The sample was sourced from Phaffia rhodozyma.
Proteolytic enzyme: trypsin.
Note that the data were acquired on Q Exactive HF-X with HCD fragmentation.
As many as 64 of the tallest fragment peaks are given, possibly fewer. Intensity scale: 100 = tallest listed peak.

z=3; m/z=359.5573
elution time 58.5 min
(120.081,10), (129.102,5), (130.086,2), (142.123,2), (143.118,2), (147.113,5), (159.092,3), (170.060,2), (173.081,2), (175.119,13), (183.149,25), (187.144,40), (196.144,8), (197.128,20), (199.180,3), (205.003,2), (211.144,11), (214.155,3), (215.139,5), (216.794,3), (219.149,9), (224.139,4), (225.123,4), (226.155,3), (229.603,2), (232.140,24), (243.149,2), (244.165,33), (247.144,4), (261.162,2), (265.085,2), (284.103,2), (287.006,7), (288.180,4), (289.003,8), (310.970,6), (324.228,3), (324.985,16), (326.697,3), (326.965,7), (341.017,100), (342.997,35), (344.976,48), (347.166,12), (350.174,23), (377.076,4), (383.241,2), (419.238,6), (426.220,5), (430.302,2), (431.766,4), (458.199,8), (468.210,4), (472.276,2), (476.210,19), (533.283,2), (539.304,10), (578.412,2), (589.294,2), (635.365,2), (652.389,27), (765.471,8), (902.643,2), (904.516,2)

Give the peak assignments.
175.119  y1
187.144  a2
197.128  b2-H2O
215.139  b2
288.180  y7(3+)
324.228  internal-LPI
326.697  y5(2+)
383.241  y6(2+)
426.220  y3
431.766  y7(2+)
539.304  y4
635.365  y5-NH3
652.389  y5
765.471  y6

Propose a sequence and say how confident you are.
1. TLPILLNHR, probability 0.99